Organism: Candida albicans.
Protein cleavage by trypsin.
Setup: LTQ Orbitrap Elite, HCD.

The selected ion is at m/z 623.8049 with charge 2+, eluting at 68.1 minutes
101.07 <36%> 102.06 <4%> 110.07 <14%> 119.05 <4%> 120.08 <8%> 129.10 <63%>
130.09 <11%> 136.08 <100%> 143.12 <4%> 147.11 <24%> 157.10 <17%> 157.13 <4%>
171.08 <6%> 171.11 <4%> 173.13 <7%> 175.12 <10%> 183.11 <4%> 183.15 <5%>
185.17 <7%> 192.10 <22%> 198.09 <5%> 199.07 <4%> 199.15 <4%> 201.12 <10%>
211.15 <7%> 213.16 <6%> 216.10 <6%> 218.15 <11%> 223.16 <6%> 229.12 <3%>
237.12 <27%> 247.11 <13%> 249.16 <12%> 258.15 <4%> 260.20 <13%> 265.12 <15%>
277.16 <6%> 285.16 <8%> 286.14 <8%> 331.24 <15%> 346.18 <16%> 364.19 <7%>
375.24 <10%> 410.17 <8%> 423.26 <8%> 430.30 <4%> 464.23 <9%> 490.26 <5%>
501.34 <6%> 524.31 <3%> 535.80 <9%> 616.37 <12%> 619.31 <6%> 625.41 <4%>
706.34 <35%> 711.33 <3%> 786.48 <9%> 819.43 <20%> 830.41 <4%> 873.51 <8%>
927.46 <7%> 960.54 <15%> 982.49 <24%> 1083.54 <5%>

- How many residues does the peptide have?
  Length: 10 residues.

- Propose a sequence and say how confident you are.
  YTYLSEDLSR (almost certain, 99%)

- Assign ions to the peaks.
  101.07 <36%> [?] 102.06 <4%> [E immonium] 110.07 <14%> [?] 119.05 <4%> [?] 120.08 <8%> [?] 129.10 <63%> [?]
130.09 <11%> [?] 136.08 <100%> [Y immonium] 143.12 <4%> [?] 147.11 <24%> [?] 157.10 <17%> [?] 157.13 <4%> [?]
171.08 <6%> [?] 171.11 <4%> [?] 173.13 <7%> [?] 175.12 <10%> [y(1)] 183.11 <4%> [?] 183.15 <5%> [?]
185.17 <7%> [?] 192.10 <22%> [?] 198.09 <5%> [?] 199.07 <4%> [?] 199.15 <4%> [?] 201.12 <10%> [?]
211.15 <7%> [?] 213.16 <6%> [?] 216.10 <6%> [?] 218.15 <11%> [?] 223.16 <6%> [?] 229.12 <3%> [?]
237.12 <27%> [a(2)] 247.11 <13%> [b(2)-H2O] 249.16 <12%> [?] 258.15 <4%> [?] 260.20 <13%> [?] 265.12 <15%> [b(2)]
277.16 <6%> [?] 285.16 <8%> [?] 286.14 <8%> [?] 331.24 <15%> [?] 346.18 <16%> [int. YLS-H2O] 364.19 <7%> [int. YLS]
375.24 <10%> [y(3)] 410.17 <8%> [b(3)-H2O] 423.26 <8%> [?] 430.30 <4%> [?] 464.23 <9%> [?] 490.26 <5%> [y(4)]
501.34 <6%> [?] 524.31 <3%> [?] 535.80 <9%> [?] 616.37 <12%> [?] 619.31 <6%> [y(5)] 625.41 <4%> [?]
706.34 <35%> [y(6)] 711.33 <3%> [?] 786.48 <9%> [?] 819.43 <20%> [y(7)] 830.41 <4%> [?] 873.51 <8%> [?]
927.46 <7%> [?] 960.54 <15%> [?] 982.49 <24%> [y(8)] 1083.54 <5%> [y(9)]
Apparently also in the isolation window: GVQSSGIDAVLAK [z=2] - y(1) 147.11, b(2) 157.10, y(2) 218.15, b(3) 285.16, y(3) 331.24, y(4) 430.30, y(5) 501.34, y(6) 616.37, y(8) 786.48, y(9) 873.51, y(10) 960.54